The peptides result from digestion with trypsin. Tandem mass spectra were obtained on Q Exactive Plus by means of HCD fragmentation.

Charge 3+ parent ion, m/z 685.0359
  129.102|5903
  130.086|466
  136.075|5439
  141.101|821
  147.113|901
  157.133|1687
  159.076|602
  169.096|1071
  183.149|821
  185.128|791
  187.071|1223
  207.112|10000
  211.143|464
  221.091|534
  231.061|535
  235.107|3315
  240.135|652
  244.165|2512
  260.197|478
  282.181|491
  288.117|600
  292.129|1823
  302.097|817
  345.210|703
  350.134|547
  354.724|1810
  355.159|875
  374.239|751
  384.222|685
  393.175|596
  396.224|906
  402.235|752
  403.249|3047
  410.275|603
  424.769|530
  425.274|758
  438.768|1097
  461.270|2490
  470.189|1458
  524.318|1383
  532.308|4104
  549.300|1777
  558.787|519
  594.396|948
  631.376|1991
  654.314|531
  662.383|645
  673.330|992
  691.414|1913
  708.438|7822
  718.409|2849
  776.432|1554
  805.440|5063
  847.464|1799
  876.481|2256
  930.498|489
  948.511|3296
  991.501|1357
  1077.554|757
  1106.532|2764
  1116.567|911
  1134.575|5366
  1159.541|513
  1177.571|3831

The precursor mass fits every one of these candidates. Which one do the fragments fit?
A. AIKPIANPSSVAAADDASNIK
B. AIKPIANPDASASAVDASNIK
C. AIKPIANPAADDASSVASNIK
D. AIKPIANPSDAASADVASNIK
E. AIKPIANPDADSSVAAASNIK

AIKPIANPAADDASSVASNIK (C). Matches (b and y ions) = 12 for A, 12 for B, 20 for C, 13 for D and 12 for E.

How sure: very high, 99%
What each peak is: y1-H2O = 129.102, y1-NH3 = 130.086, internal-PA-CO = 141.101, y1 = 147.113, a2 = 157.133, internal-AS = 159.076, internal-PA = 169.096, internal-PI-CO = 183.149, b2 = 185.128, internal-AD = 187.071, internal-PI = 211.143, internal-DD = 231.061, internal-PAA = 240.135, y2 = 260.197, internal-PIA = 282.181, internal-ADD = 302.097, b7++ = 354.724, internal-PAAD = 355.159, y3 = 374.239, internal-PIAN = 396.224, b8++ = 403.249, b4 = 410.275, b9++ = 438.768, y4 = 461.270, internal-PAADD = 470.189, y5 = 532.308, b6 = 594.396, y6 = 631.376, y14++ = 673.330, b7-NH3 = 691.414, b7 = 708.438, y7 = 718.409, y8 = 805.440, y9 = 876.481, y10 = 991.501, y11 = 1106.532, y12 = 1177.571